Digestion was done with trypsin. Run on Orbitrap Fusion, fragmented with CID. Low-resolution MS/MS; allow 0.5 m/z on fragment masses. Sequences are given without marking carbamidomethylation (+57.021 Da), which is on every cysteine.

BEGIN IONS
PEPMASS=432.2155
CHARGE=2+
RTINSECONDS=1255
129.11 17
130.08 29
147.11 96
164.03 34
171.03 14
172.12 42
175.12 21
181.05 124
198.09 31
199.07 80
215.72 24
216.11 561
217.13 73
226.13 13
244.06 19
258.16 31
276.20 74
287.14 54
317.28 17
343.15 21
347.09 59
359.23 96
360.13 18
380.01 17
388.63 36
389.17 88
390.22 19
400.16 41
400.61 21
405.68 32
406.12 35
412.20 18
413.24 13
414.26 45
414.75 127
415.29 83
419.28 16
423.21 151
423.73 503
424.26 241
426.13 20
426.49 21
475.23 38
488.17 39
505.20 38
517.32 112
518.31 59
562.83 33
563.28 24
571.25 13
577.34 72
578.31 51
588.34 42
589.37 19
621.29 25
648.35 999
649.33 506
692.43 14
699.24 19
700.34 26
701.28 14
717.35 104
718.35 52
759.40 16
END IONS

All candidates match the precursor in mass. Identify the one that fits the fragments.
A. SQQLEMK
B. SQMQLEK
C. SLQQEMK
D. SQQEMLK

B, sequence SQMQLEK.

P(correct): 0.99
Fragment ions: 130.08 = y1-NH3 | 147.11 = y1 | 198.09 = b2-H2O | 199.07 = b2-NH3 | 216.11 = b2 | 258.16 = y2-H2O | 276.20 = y2 | 347.09 = b3 | 389.17 = y3 | 390.22 = y3 iso1 | 423.21 = prec-H2O^2 | 475.23 = b4 | 517.32 = y4 | 588.34 = b5 | 589.37 = b5 iso1 | 648.35 = y5 | 649.33 = y5 iso1 | 700.34 = b6-NH3 | 701.28 = b6-NH3 iso1 | 717.35 = b6 | 718.35 = b6 iso1